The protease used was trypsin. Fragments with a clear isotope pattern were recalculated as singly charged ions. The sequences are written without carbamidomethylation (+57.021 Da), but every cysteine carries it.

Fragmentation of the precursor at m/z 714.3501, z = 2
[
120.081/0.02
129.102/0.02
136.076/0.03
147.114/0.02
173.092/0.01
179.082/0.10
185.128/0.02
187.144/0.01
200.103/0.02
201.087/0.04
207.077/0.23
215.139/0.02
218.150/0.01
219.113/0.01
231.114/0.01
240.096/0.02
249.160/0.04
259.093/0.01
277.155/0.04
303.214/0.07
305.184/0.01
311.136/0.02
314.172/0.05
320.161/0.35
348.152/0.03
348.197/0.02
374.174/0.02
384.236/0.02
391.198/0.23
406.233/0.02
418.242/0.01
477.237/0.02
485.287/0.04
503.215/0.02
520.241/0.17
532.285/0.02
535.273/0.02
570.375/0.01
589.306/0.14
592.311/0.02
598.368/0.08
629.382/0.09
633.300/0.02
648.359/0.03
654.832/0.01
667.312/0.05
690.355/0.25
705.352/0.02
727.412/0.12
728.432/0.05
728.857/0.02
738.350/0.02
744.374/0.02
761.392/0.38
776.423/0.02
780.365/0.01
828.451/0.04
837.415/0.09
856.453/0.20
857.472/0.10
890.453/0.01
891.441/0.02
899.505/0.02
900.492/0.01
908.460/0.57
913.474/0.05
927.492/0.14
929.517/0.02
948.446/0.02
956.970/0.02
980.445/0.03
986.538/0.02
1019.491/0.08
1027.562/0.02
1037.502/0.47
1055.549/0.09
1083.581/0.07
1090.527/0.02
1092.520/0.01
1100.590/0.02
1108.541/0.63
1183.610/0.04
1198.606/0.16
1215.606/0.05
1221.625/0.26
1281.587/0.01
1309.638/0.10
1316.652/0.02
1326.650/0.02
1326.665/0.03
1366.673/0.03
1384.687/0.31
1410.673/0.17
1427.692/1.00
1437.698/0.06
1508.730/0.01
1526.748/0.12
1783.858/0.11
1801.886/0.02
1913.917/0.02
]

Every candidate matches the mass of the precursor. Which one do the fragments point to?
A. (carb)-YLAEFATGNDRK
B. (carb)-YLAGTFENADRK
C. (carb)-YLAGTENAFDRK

A; (carb)-YLAEFATGNDRK.

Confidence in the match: good
Peak labels:
F immonium 120.081
y1-H2O 129.102
Y immonium 136.076
y1 147.114
AT internal 173.092
a1 179.082
LA internal 185.128
AE internal 201.087
b1 207.077
FA internal 219.113
y2 303.214
LAE internal 314.172
b2 320.161
b3 391.198
y3 418.242
b4 520.241
y4 532.285
y5 589.306
b5 667.312
y6 690.355
precursor-H2O(2+) 705.352
b6 738.350
y7 761.392
y8-H2O 890.453
y8-NH3 891.441
y8 908.460
y9-H2O 1019.491
y9 1037.502
y10-H2O 1090.527
y10 1108.541
y11 1221.625
b11 1281.587
precursor 1427.692